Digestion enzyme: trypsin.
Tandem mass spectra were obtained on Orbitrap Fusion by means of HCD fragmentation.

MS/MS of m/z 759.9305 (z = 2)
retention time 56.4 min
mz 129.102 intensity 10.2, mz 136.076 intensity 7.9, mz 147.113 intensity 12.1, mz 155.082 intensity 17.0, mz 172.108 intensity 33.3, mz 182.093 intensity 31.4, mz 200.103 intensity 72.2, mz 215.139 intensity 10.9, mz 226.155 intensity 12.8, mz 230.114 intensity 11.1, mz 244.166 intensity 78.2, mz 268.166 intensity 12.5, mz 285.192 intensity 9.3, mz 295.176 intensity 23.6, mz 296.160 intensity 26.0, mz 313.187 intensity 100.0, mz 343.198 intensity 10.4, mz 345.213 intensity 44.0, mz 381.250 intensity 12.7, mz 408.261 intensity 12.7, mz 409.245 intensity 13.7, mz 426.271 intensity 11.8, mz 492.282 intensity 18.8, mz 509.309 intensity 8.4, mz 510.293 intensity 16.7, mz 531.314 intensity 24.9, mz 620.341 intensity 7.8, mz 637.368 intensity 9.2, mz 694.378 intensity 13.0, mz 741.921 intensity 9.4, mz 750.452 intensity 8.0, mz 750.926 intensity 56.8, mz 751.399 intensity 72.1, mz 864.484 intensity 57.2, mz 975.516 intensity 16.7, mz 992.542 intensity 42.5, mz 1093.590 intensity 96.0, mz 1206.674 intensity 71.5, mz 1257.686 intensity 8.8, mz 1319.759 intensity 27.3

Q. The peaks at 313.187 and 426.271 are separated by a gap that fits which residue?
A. It works out to 113.084, which fits leucine or isoleucine (L/I) (residue mass 113.084).

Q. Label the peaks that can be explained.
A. {"y1": 147.113, "y2": 244.166, "y3": 345.213, "y5": 531.314, "y6": 694.378, "y7": 751.399, "y8": 864.484, "y9": 992.542, "y10": 1093.590, "y11": 1206.674, "y12": 1319.759, "b2": 200.103, "b3": 313.187, "b4": 426.271, "y1-H2O": 129.102, "y2-H2O": 226.155, "y9-NH3": 975.516, "b2-H2O": 182.093, "b3-H2O": 295.176, "b3-NH3": 296.160, "b4-H2O": 408.261, "b4-NH3": 409.245, "b5-H2O": 509.309, "b5-NH3": 510.293, "b6-H2O": 637.368, "b7-H2O": 750.452, "b12-H2O": 1257.686, "a2": 172.108, "a3": 285.192, "prec-H2O^2": 750.926, "internal LT": 215.139, "internal TQ": 230.114, "internal LTQ": 343.198, "imm Y": 136.076}

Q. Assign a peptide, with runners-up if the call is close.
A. QAILTQLGYSVTPK (secure, 99%)

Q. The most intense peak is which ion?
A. The peak at m/z 313.187 is assigned to b3, which represents the first 3 residues (QAI), charge 1+.